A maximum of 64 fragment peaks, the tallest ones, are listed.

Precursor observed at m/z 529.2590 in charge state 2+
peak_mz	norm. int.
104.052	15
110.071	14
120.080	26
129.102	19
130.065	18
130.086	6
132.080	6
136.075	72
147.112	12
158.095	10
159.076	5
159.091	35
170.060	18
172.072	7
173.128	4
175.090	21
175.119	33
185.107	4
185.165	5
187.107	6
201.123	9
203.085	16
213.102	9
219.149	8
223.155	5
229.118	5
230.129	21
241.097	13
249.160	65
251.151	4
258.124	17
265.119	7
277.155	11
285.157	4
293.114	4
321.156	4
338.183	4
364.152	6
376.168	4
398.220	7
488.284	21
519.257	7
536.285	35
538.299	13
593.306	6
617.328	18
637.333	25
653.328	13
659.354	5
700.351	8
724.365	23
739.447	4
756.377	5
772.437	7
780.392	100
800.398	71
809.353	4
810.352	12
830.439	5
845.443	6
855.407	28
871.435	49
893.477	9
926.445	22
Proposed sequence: WAYTPTYR, very high
Mass error: +0.5 ppm
Explained intensity: 36%
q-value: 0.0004
Stretches of unproven order: P5-T6
Explained peaks:
| m/z | ion |
|---|---|
| 136.075 | Y immonium |
| 800.398 | y6 |
| 871.435 | y7 |
| 536.285 | y4 |
| 159.091 | W immonium |
| 175.119 | y1 |
| 637.333 | y5 |
| 230.129 | a2 |
| 258.124 | b2 |
| 158.095 | y1-NH3 |
| 519.257 | y4-NH3 |
| 338.183 | y2 |
| 321.156 | y2-NH3 |

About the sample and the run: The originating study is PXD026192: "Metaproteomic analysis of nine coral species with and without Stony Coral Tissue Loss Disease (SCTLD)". The sample: organism: Dichocoenia stokesii; material: coral nubbin (tissue with skeleton). Digestion: trypsin. Spectra from Orbitrap Fusion Lumos.